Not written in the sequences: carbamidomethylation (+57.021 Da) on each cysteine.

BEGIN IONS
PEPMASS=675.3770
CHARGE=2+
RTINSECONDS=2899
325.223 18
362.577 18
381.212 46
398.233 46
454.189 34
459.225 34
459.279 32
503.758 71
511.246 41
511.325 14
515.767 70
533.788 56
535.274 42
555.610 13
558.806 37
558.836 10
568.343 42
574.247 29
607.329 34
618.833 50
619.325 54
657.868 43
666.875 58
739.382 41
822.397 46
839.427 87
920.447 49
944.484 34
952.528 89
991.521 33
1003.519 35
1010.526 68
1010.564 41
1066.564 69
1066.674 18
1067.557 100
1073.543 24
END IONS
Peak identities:
y3	381.212
b5	398.233
b6	511.325
y10++	533.788
b11++	558.806
y12++	618.833
prec-NH3++	666.875
y7-NH3	822.397
y7	839.427
y8	952.528
y9-H2O	991.521
y10	1066.564
Putative peptide: LGLGGITNDKFSK
Match confidence: very strong, 99%
Could also be: nothing close
Mods: none | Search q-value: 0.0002 | Protein: CarboxypepD_reg-like domain-containing protein (SAMN05444388_11198, A0A1M5TEN5) | Species: Flavobacterium johnsoniae | Residues the ladder does not order: G2-L3, T7-K10, S12-K13

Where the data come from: The sample was taken from Flavobacterium johnsoniae. Sample details: medium: CYE medium. Protease used: trypsin. Spectra from timsTOF Pro.